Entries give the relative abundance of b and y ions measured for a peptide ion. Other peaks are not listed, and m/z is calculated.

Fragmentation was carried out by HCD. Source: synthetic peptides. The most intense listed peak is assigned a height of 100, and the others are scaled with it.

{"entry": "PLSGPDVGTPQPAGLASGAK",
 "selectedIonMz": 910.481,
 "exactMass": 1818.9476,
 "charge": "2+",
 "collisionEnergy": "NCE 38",
 "masses": [147.1128,211.1441,218.1499,275.1714,298.1761,355.1976,362.2034,433.2405,498.7773,546.3246,567.2773,603.3461,666.3457,674.3832,723.3672,771.4359,824.4149,899.4945,996.5472,1049.5262,1097.5950,1154.6165,1253.6848,1368.7118,1465.7645,1522.7860,1609.8180],
 "heights": [8,22,4,11,16,10,25,26,1,8,18,24,7,6,2,100,4,3,64,5,7,24,5,1,2,2,1],
 "ann": ["y1","b2","y2","y3","b3","b4","y4","y5","y11++","y6","b6","y7","b7","y8","b8","y9","b9","y10","y11","b11","y12","y13","y14","y15","y16","y17","y18"]}

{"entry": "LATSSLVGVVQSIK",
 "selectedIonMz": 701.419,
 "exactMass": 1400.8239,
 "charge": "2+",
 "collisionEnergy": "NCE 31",
 "masses": [147.1128,185.1284,260.1969,286.1761,347.2289,373.2082,460.2402,475.2875,573.3243,574.3559,672.3926,673.4243,730.4457,828.4825,829.5142,942.5983,1029.6302,1116.6624,1217.7100],
 "heights": [23,40,4,18,14,3,9,13,5,26,5,9,100,9,80,21,20,18,16],
 "ann": ["y1","b2","y2","b3","y3","b4","b5","y4","b6","y5","b7","y6","y7","b9","y8","y9","y10","y11","y12"]}

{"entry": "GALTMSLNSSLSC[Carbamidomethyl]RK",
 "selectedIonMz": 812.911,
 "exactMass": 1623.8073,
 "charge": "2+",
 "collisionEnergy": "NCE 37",
 "masses": [129.0659,147.1128,242.1499,343.1976,463.2446,550.2766,663.3607,692.3396,750.3927,837.4247,951.4677,1064.5518,1151.5837,1282.6243,1383.6719],
 "heights": [5,45,36,43,6,15,10,6,32,40,75,46,100,50,25],
 "ann": ["b2","y1","b3","b4","y3","y4","y5","y12++","y6","y7","y8","y9","y10","y11","y12"]}

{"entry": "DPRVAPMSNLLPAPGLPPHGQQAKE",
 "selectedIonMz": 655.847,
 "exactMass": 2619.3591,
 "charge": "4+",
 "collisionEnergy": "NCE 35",
 "masses": [148.0604,213.0870,270.1505,276.1554,318.6768,347.1925,384.1971,399.1987,420.2228,427.7131,443.9019,447.7250,475.2511,484.7346,496.2514,513.9474,539.2936,541.2766,552.7935,581.3042,597.8186,603.3097,629.8306,636.3464,654.3524,660.3311,662.3473,665.3491,713.8755,767.3868,770.4175,797.3900,854.4189,894.4428,968.4619,991.4955,1081.5459,1161.6011,1194.6300,1258.6538],
 "heights": [54,5,4,20,19,5,3,3,26,7,1,3,4,14,38,1,19,21,3,4,4,3,100,2,1,8,3,9,33,9,6,8,16,7,25,47,11,2,2,3],
 "ann": ["y1","b2","b5++","y2","b6++","y3","b7++","y7++","y12+++","b8++","y13+++","y8++","y4","b9++","y9++","y15+++","b5","b10++","y10++","y11++","b11++","y5","y12++","b6","b19+++","y6","y19+++","y13++","y14++","b7","y15++","y7","b8","y8","b9","y9","b10","y11","b11","y12"]}

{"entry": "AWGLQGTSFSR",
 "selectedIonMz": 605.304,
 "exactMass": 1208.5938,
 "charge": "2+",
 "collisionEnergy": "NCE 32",
 "masses": [175.1190,258.1237,262.1510,315.1452,391.6932,409.2194,428.2292,448.2352,496.2514,556.2878,569.7856,597.2991,613.3093,654.3206,782.3792,895.4632,952.4847,1138.5640],
 "heights": [4,39,4,49,2,4,5,1,9,2,3,10,1,65,64,14,100,1],
 "ann": ["y1","b2","y2","b3","y7++","y3","b4","y8++","y4","b5","y10++","y5","b6","y6","y7","y8","y9","y10"]}

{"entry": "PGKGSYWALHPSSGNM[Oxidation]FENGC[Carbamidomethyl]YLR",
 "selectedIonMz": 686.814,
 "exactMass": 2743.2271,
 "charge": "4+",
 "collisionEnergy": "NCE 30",
 "masses": [155.0815,175.1190,283.1765,288.2030,306.1521,340.1979,451.2664,513.9161,549.2800,562.9280,611.2970,668.3185,711.9864,713.3491,765.3300,770.3706,776.3726,782.3614,843.8883,847.4097,911.4040,917.4225,1058.4724,1097.5527],
 "heights": [8,29,10,8,3,4,11,22,11,34,15,43,5,14,13,100,9,77,48,8,35,14,13,11],
 "ann": ["b2","y1","b3","y2","y4++","b4","y3","b15+++","b10++","b16+++","y4","y5","b20+++","b14++","b21+++","b15++","b7","y6","b16++","b8","y7","b17++","y8","b10"]}

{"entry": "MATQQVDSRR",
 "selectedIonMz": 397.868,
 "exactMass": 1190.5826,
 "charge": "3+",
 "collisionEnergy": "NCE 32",
 "masses": [175.1190,203.0849,209.6297,267.1432,380.7067,418.2521,444.7359,495.2598,530.7783,533.2791,632.3475,760.4060],
 "heights": [48,11,55,3,17,21,16,77,100,4,3,5],
 "ann": ["y1","b2","y3++","y4++","y6++","y3","y7++","y8++","y9++","y4","y5","y6"]}